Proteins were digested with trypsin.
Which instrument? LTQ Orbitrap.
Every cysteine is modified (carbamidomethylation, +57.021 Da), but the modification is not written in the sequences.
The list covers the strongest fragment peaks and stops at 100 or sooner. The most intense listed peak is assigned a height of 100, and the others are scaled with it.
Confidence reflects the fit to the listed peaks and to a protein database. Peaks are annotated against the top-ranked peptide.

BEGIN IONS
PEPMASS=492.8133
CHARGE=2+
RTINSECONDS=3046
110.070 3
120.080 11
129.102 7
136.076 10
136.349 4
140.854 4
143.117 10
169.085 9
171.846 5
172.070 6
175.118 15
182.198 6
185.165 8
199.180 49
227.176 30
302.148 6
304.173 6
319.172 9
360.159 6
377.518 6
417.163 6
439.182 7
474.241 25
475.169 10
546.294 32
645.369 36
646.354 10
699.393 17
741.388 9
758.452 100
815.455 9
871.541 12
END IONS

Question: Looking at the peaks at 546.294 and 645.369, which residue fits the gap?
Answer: That is a gap of 99.075, so it matches valine (V) (residue mass 99.068).

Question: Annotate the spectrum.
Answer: 175.12 -> y1+ +R, 319.17 -> y3+ +SG, 546.29 -> y5+ +NL, 645.37 -> y6+ +V, 758.45 -> y7+ +L, 871.54 -> y8+ +I, 227.18 -> b2+ +II, 302.15 -> y3-NH3+, 199.18 -> a2+

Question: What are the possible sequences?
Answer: IILVNLSGR
Reliability: very strong, 99%
Other contenders: nothing close